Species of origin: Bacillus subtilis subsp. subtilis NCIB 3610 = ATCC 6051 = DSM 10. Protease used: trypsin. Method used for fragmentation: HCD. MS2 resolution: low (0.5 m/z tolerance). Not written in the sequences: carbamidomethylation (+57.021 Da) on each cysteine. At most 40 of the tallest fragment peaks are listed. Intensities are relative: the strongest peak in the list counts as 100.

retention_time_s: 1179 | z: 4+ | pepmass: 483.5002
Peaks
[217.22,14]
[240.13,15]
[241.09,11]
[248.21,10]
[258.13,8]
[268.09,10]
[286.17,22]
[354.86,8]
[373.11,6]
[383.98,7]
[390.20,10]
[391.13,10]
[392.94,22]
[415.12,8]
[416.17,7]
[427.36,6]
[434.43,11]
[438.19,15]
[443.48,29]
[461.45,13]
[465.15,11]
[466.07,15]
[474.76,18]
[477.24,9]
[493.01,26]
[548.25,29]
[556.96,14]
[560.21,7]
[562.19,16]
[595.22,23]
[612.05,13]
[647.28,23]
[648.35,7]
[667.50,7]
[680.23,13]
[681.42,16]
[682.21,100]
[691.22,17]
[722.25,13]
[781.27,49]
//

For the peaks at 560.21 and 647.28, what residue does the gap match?
Difference 87.07, in line with serine (S) (residue mass 87.03).

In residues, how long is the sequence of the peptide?
The peptide has 16 residues.

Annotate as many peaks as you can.
390.20  y3 +SKR
560.21  y5 +GI
647.28  y6 +S
392.94  y7++ +H
443.48  y8++ +T
493.01  y9++ +V
556.96  y10++ +Q
217.22  b3++ +ERF
562.19  b4 +E
691.22  b5 +E
373.11  y3-NH3
268.09  b2-H2O
415.12  b3-H2O
258.13  a2
286.17  b2 or y2-NH3
648.35  y6 isotope

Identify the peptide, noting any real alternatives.
1. ERFEEQQVTHSGISKR 99%

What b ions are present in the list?
b3, b4 and b5.

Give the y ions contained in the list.
y3, y5, y6, y7, y8, y9 and y10.

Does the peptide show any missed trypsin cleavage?
After R2 and K15; 2 in total.

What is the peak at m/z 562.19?
m/z 562.19 corresponds to b4, i.e. the first 4 residues (ERFE), charge 1+.